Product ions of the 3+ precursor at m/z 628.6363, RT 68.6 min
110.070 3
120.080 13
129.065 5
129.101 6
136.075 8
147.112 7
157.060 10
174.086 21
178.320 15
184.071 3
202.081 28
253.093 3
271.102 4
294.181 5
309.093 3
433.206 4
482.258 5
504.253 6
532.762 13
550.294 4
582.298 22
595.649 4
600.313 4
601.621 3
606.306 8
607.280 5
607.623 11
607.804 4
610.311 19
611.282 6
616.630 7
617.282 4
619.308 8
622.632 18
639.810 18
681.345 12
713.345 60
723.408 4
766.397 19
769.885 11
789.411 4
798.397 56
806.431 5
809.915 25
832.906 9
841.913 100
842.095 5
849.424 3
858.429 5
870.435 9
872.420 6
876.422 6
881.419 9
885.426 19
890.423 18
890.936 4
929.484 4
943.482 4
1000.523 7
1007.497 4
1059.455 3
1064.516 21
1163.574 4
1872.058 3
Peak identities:
ion	m/z
y1	147.112
y2	294.181
y4	482.258
y5	610.311
y6	723.408
y7	870.435
y8	1007.497
y8²⁺	504.253
y9	1064.516
y9²⁺	532.762
y10	1163.574
y10²⁺	582.298
y11²⁺	639.810
y12²⁺	713.345
y13²⁺	769.885
y14²⁺	798.397
y15²⁺	841.913
y16²⁺	885.426
b2	202.081
y1-H2O	129.101
y9-CH4SO	1000.523
y10-CH4SO²⁺	550.294
y12-CH4SO²⁺	681.345
y14-CH4SO²⁺	766.397
y15-CH4SO²⁺	809.915
y15-H2O²⁺	832.906
y16-H2O²⁺	876.422
b2-H2O	184.071
b3-H2O	271.102
a2	174.086
precursor-H2O³⁺	622.632
internal GLFD	433.206
imm H	110.070
imm F	120.080
Peptide matches:
#1 NSSGLFDVGHM(ox)IQSTFK: 0.99
PTMs: oxidation on M11; Molecular formula: C82H126N22O27S; Calculated monoisotopic mass: 1882.8883 Da; Precursor error: -0.7 ppm; Explained intensity: 76%; Backbone bonds with an ion: 15 of 16; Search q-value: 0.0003; Order not shown by the fragments: S14-T15

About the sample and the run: The study's record names Yarrowia lipolytica and Rhodotorula toruloides. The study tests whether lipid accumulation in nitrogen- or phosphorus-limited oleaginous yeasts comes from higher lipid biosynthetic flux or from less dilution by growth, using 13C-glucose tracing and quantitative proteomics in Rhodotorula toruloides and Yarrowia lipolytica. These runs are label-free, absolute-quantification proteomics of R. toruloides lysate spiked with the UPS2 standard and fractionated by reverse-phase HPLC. Digestion of the proteins employed trypsin. Fragmentation technique: HCD.